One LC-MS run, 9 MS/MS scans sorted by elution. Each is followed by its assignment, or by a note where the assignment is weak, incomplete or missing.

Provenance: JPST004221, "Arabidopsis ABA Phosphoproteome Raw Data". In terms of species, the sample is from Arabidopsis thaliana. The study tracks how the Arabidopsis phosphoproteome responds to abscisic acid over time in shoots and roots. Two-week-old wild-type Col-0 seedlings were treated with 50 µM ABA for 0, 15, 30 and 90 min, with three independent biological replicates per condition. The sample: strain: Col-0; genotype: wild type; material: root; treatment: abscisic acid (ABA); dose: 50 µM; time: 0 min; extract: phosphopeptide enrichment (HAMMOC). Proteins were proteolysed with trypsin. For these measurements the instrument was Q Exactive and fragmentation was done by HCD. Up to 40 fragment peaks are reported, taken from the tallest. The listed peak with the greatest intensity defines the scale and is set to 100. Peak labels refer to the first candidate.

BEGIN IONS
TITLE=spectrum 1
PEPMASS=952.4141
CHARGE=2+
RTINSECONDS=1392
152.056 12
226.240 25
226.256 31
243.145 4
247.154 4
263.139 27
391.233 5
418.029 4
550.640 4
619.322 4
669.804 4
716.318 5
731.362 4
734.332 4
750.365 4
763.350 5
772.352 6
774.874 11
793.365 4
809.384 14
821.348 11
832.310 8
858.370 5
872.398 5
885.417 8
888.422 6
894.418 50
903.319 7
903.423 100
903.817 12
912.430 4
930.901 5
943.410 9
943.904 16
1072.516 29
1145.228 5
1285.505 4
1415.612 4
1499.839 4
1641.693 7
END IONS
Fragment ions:
263.139	y2 +PF
391.233	y3 +K
619.322	y5 +NN
1072.516	y9
731.362	y13(2+)
774.874	y14(2+) +S
858.370	y15(2+) +S[+79.9663]
832.310	b8
1285.505	b12
1641.693	b15 +NNK
821.348	b15(2+)
809.384	y15-H3PO4(2+)
734.332	b8-H3PO4
1415.612	b14-H3PO4
772.352	b15-H3PO4(2+)
903.423	prec-H3PO4(2+)
943.410	prec-H2O(2+)
943.904	prec-NH3(2+)
243.145	internal NK
Plausible peptides:
1. TSS[+79.9663]SSSSKPNNQNNKPF, 75%
2. TSSS[+79.9663]SSSKPNNQNNKPF, 10%
3. other, 15%

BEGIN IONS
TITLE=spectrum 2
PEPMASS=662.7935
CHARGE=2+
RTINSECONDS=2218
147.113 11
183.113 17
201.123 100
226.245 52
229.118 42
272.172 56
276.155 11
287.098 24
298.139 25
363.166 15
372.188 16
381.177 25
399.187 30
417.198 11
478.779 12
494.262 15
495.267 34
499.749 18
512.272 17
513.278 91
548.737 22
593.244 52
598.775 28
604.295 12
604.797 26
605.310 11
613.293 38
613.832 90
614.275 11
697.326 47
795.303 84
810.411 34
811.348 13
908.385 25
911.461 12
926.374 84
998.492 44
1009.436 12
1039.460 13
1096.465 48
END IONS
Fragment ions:
272.172	y2 +PR
593.244	y5 +PGS[+79.9663]
795.303	y7 +SD
908.385	y8 +L
1009.436	y9 +T
1096.465	y10 +S
548.737	y10(2+)
229.118	b2 +EV
417.198	b4 +ST
495.267	y5-H3PO4
697.326	y7-H3PO4
810.411	y8-H3PO4
911.461	y9-H3PO4
998.492	y10-H3PO4
499.749	y10-H3PO4(2+)
298.139	b3-H2O
399.187	b4-H2O
512.272	b5-H2O
201.123	a2
Plausible peptides:
1. EVSTLSDPGS[+79.9663]PR, 95%
Modifications: phosphorylation on S10
Stretches of unproven order: E1-V2, S6-D7, P8-S10, P11-R12

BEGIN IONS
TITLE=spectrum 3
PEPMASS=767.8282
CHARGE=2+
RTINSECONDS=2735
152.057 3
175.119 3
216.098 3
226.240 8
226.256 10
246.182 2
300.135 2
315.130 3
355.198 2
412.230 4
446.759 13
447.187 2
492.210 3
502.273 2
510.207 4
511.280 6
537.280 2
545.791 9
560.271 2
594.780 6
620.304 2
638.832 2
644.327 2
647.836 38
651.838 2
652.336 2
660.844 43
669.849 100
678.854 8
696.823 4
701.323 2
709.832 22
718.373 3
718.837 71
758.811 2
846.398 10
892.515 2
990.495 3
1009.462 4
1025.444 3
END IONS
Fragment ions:
175.119	y1 +R
510.207	y4 +PAS[+79.9663]
990.495	y8
560.271	y9(2+) +E
1025.444	b8
412.230	y4-H3PO4
892.515	y8-H3PO4
446.759	y8-H3PO4(2+)
511.280	y9-H3PO4(2+)
594.780	y10-H3PO4(2+)
447.187	b4-H3PO4
718.837	prec-H3PO4(2+)
758.811	prec-H2O(2+)
Plausible peptides:
1. FTS[+79.9663]EPNIRPAS[+79.9663]R, 85%
2. other, 15%
Modifications: phosphorylation on S3 and phosphorylation on S11
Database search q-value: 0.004
Stretches of unproven order: F1-S3, P5-R8, P9-S11

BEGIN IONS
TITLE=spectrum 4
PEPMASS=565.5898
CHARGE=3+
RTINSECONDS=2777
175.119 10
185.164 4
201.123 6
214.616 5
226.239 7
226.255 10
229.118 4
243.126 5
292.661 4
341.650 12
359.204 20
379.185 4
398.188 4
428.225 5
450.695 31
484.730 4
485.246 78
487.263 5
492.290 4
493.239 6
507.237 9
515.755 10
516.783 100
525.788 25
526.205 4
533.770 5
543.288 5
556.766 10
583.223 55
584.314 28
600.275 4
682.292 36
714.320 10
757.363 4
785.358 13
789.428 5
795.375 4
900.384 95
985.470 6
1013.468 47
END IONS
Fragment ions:
175.119	y1 +R
900.384	y7
450.695	y7(2+)
1013.468	y8 +I
507.237	y8(2+)
714.320	y12-NH3(2+)
Plausible peptides:
1. SYITGC[+57.0215]IEVRS[+79.9663]SSR, 25%
2. SYITGC[+57.0215]IEVRSSS[+79.9663]R, 15%
3. SYITGC[+57.0215]IEVRSS[+79.9663]SR, 15%
4. other, 45%

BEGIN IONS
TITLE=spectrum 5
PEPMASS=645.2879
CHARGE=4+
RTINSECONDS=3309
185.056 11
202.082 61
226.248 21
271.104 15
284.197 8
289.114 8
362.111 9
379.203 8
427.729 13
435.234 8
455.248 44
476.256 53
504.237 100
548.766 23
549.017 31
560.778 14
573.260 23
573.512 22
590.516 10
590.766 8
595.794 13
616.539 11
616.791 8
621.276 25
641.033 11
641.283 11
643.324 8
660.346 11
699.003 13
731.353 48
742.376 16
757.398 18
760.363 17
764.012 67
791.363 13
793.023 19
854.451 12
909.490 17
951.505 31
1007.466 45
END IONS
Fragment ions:
435.234	y3 +PYR
660.346	y5 +PQ
757.398	y6 +P
379.203	y6(2+)
854.451	y7 +P
427.729	y7(2+)
951.505	y8 +P
476.256	y8(2+)
791.363	y14(2+)
764.012	y20(3+)
573.260	y20(4+)
793.023	y21(3+) +S
202.082	b2 +NS
289.114	b3 +S
643.324	y5-NH3
742.376	y14-H3PO4(2+)
185.056	b2-NH3
271.104	b3-H2O
641.033	prec-NH3(4+)
362.111	internal PPS[+79.9663]
573.512	y20(4+)+i
641.283	prec-NH3(4+)+i
Plausible peptides:
1. NSSPPS[+79.9663]PLHPAASHS[+79.9663]PPPPQPYR, 50%
2. NSSPPS[+79.9663]PLHPAAS[+79.9663]HSPPPPQPYR, 20%
3. NSS[+79.9663]PPSPLHPAASHS[+79.9663]PPPPQPYR, 10%
4. NSS[+79.9663]PPSPLHPAAS[+79.9663]HSPPPPQPYR, 5%

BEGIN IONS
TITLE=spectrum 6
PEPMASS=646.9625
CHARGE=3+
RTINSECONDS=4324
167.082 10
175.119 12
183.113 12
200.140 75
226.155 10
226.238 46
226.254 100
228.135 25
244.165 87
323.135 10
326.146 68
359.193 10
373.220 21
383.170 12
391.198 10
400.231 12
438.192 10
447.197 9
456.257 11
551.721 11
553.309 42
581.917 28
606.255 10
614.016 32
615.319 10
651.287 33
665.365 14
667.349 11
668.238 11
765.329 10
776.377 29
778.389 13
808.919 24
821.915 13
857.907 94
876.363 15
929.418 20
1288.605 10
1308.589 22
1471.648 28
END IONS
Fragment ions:
175.119	y1 +R
373.220	y3 +PT
651.287	y5 +PT[+79.9663]
326.146	y5(2+)
765.329	y6 +N
383.170	y6(2+)
447.197	y7(2+) +Q
1288.605	b13
456.257	y4-H3PO4
553.309	y5-H3PO4
667.349	y6-H3PO4
876.363	y7-NH3
438.192	y7-H2O(2+)
665.365	b8-H3PO4
929.418	b10-H2O
Plausible peptides:
1. LGLTGPGS[+79.9663]PSVQNPT[+79.9663]PTR, 65%
2. LGLT[+79.9663]GPGSPSVQNPT[+79.9663]PTR, 15%
3. LGLTGPGSPS[+79.9663]VQNPT[+79.9663]PTR, 10%
From protein: Mediator of RNA polymerase II transcription subunit 4 (MED4, Q9LZ00)

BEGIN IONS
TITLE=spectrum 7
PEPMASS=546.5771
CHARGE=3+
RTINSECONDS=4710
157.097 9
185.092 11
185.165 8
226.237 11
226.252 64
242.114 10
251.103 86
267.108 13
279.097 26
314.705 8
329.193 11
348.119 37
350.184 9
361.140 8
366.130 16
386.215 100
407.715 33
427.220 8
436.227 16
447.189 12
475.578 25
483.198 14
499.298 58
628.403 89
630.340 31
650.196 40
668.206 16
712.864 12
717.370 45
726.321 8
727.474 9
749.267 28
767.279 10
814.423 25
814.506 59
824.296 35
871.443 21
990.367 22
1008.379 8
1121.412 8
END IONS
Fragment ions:
329.193	y3 +GPR
386.215	y4 +G
499.298	y5 +L
630.340	y6 +M
717.370	y7 +S
814.423	y8 +P
407.715	y8(2+)
871.443	y9 +G
436.227	y9(2+)
267.108	b2 +HE
668.206	b5 +S[+79.9663]FS
767.279	b6 +V
824.296	b7 +G
1008.379	b9 +PS
350.184	y7-H2O(2+)
427.220	y9-H2O(2+)
483.198	b4-H3PO4
650.196	b5-H2O
749.267	b6-H2O
726.321	b7-H3PO4
990.367	b9-H2O
1121.412	b10-H2O
157.097	internal VG
185.092	internal PS
242.114	internal GPS
Plausible peptides:
1. HES[+79.9663]FSVGPSMLGGPR, 98%
Modifications: phosphorylation on S3
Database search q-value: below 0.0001
Stretches of unproven order: H1-E2, S3-S5, G13-R15

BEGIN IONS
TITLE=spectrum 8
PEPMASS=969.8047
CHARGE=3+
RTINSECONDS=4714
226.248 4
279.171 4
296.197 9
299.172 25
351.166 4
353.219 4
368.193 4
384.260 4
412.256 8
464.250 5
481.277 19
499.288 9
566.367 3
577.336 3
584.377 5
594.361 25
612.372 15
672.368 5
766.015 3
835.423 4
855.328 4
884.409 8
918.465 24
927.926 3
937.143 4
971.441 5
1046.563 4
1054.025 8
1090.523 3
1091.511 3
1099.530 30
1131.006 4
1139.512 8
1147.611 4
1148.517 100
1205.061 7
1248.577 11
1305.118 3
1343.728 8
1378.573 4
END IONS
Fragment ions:
918.465	y10
1046.563	y11 +K
1147.611	y12 +T
1343.728	y14 +PV
672.368	y14(2+)
884.409	y17(2+) +PC[+57.0215]S[+79.9663]
927.926	y18(2+) +S
971.441	y19(2+) +S
1148.517	y22(2+) +PQE
1205.061	y23(2+) +I
1248.577	y24(2+) +S
1305.118	y25(2+) +L
299.172	b3 +LGQ
412.256	b4 +L
499.288	b5 +S
612.372	b6 +I
835.423	y17-H3PO4(2+)
1099.530	y22-H3PO4(2+)
1139.512	y22-H2O(2+)
481.277	b5-H2O
594.361	b6-H2O
384.260	a4
584.377	a6
937.143	prec-H3PO4(3+)
Plausible peptides:
1. LGQLSIPQESSPC[+57.0215]S[+79.9663]PVTKPGSSGASLSR, 90%
Modifications: carbamidomethylation on C13 and phosphorylation on S14
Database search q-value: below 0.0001
Stretches of unproven order: L1-Q3, P7-E9, P12-S14, P15-V16, P19-R28

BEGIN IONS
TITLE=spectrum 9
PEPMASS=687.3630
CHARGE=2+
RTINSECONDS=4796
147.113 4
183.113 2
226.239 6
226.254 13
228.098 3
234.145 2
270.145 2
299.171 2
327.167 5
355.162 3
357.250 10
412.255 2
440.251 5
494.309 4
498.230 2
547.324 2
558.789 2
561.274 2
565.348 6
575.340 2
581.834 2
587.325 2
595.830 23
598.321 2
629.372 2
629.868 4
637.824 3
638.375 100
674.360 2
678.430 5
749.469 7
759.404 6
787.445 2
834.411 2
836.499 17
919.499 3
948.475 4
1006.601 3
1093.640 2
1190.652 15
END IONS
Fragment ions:
147.113	y1 +K
357.250	y3 +PL
494.309	y4 +H
565.348	y5 +A
678.430	y6 +L
749.469	y7 +A
836.499	y8 +S
1006.601	y10 +GL
1093.640	y11 +S
547.324	y11(2+)
581.834	y12-H3PO4(2+)
183.113	b2-H3PO4
270.145	b3-H3PO4
327.167	b4-H3PO4
440.251	b5-H3PO4
598.321	b7-H3PO4
919.499	b10-H3PO4
638.375	prec-H3PO4(2+)
Plausible peptides:
1. LS[+79.9663]SGLSALAHPLK, 99%
Modifications: phosphorylation on S2
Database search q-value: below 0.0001
Stretches of unproven order: L1-S2, G4-L5, P11-L12